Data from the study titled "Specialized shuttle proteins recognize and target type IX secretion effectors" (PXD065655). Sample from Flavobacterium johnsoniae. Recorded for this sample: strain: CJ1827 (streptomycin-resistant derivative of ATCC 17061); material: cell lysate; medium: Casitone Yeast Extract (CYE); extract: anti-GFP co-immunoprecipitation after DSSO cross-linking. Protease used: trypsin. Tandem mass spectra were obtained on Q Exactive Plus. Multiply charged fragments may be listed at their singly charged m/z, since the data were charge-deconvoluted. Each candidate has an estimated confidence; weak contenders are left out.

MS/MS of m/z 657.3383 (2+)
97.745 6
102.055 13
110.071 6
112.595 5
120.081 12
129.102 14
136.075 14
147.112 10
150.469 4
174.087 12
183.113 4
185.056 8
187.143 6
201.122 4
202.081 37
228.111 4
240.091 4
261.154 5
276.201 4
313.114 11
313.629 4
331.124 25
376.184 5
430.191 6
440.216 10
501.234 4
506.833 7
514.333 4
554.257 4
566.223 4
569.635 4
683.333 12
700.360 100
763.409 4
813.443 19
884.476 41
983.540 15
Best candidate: NSEVALPNLDNK, 99%
PTMs: none
Formula: C55H92N16O21
Calculated monoisotopic mass: 1312.6623 Da
Mass error: -0.2 ppm
Share of listed intensity explained: 78%
Cleavages seen: 8 of 11
Order not shown by the fragments: N1-S2, P7-L9
Marked peaks:
ion	m/z
imm. E	102.055
y(1)-18	129.102
y(1)	147.112
a(2)	174.087
b(2)-17	185.056
b(2)	202.081
y(2)	261.154
b(3)-18	313.114
b(3)	331.124
y(3)	376.184
b(4)	430.191
internal PNLD	440.216
b(5)	501.234
internal PNLDN	554.257
y(6)-17	683.333
y(6)	700.360
y(7)	813.443
y(8)	884.476
y(9)	983.540